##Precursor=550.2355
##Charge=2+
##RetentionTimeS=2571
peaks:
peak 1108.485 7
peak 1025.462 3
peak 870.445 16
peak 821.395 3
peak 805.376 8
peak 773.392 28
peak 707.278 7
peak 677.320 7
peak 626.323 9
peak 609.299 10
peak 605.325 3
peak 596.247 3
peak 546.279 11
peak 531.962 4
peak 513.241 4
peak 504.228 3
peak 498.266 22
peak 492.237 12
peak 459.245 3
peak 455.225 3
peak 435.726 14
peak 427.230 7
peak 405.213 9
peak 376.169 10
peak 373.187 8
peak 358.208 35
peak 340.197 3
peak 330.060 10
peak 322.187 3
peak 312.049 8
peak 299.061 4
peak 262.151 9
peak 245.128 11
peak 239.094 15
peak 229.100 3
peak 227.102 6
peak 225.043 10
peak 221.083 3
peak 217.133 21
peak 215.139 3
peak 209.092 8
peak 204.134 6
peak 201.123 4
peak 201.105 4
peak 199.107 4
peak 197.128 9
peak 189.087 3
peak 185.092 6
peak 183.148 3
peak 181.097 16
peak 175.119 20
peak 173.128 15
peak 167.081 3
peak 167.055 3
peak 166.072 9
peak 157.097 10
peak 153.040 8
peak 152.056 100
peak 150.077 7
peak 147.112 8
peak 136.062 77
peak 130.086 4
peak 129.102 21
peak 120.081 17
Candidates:
- MPFQAS(ph)PGGK (firm, 99%)
Modifications: phosphorylation on S6; Elemental formula: C45H71N12O16PS; Calculated mass: 1098.4569 Da; Mass error: -0.4 ppm; Explained intensity: 32%; Source protein: Methyl-CpG-binding protein 2 (Mecp2, Q9Z2D6); Species: Mus musculus; Measured neutral mass: 1098.456 Da; Stretches of unproven order: M1-P2, A5-S6, P7-G8
Matched peaks:
- 147.112: y1
- 204.134: y2
- 358.208: y4
- 596.247: y6
- 229.100: b2
- 376.169: b3
- 504.228: b4
- 129.102: y1-H2O
- 130.086: y1-NH3
- 340.197: y4-H2O
- 427.230: y5-H3PO4
- 498.266: y6-H3PO4
- 626.323: y7-H3PO4
- 707.278: y7-NH3
- 773.392: y8-H3PO4
- 870.445: y9-H3PO4
- 435.726: y9-H3PO4(2+)
- 201.105: a2
- 373.187: internal-PFQ
- 120.081: imm. F

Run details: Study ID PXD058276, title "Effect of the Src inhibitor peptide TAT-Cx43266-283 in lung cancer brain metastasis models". This one is from Mus musculus. Digested with trypsin. The data come from Q Exactive.